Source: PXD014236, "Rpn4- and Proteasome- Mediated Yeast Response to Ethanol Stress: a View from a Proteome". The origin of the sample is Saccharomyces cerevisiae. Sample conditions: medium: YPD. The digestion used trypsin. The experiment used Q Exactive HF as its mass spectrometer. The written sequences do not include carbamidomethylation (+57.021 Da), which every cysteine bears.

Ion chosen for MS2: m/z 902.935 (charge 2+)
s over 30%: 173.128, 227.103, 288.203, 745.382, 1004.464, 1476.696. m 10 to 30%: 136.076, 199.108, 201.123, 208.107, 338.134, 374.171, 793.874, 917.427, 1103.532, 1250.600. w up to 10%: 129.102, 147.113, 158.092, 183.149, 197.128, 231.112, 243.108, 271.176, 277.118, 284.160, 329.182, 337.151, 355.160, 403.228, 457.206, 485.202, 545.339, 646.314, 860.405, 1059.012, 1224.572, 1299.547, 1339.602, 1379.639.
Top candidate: TVQPEFVSGDVNEDIR - 99%
Molecular formula: C77H121N21O29 | Share of listed intensity explained: 84% | Bonds covered: 12 of 15 | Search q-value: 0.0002 | Protein: Vacuolar zinc transporter ZRC1 (ZRC1, P20107) | Residues: 368-383 | Precursor neutral mass: 1803.855 Da | Peptide ends: one end was not made by the enzyme | Order not fixed by the main ion series: T1-V2, N12-E13, I15-R16
Assignments: 288.203 is y2, 403.228 is y3, 646.314 is y5, 745.382 is y6, 860.405 is y7, 917.427 is y8, 1004.464 is y9, 1103.532 is y10, 1250.600 is y11, 1379.639 is y12, 1476.696 is y13, 201.123 is b2, 329.182 is b3, 158.092 is y1-NH3, 271.176 is y2-NH3, 793.874 is y14-H2O(2+), 173.128 is a2, 199.108 is internal PE-CO, 227.103 is internal PE, 277.118 is internal EF, 337.151 is internal QPE-H2O, 355.160 is internal QPE, 374.171 is internal PEF